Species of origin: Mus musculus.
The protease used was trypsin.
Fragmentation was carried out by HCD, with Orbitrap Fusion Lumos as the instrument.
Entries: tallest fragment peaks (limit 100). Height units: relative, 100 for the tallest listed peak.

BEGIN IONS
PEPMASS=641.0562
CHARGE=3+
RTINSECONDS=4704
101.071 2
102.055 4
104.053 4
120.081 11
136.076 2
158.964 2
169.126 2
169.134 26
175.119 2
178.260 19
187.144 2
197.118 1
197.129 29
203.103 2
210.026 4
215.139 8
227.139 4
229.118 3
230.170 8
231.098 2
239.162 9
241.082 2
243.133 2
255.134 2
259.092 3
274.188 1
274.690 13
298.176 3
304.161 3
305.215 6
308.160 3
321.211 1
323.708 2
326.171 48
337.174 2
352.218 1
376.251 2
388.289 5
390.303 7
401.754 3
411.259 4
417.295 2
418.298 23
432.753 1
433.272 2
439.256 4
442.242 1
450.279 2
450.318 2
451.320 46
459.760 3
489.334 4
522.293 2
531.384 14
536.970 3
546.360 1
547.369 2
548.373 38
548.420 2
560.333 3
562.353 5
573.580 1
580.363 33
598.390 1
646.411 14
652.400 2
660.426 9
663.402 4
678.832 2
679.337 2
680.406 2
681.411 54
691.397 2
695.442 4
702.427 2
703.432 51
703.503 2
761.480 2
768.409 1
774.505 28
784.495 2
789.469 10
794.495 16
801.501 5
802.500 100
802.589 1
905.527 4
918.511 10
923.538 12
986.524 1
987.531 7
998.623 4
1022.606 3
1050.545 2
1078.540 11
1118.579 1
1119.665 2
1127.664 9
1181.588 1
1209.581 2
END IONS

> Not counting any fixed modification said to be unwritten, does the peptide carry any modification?
Yes. Reportable: a TMTpro tag on the N-terminus and a TMTpro tag on K12.

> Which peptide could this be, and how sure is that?
(+304.21)-IIDGVPVEITEK(+304.21)
Match probability: 99%

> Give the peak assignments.
Imm-E 102.055, int. VP-CO 169.134, int. IT-CO 187.144, int. VP 197.129, int. TE-CO 203.103, int. IT 215.139, int. ID 229.118, int. TE 231.098, int. EI 243.133, cleaved tag 305.215, int. PVE-H2O 308.160, int. PVE 326.171, a1 390.303, b1 418.298, int. PVEI 439.256, y1 451.320, b2 531.384, y7^2 560.333, y2-H2O 562.353, y2 580.363, b3 646.411, y3-H2O 663.402, y3 681.411, b4 703.432, a5 774.505, b5-H2O 784.495, y4 794.495, b5 802.500, y5-H2O 905.527, y5 923.538, b7 998.623, y6 1022.606, y7 1119.665, b8 1127.664

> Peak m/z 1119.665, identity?
m/z 1119.665 represents y7, namely the last 7 residues (PVEITEK), charge 1+.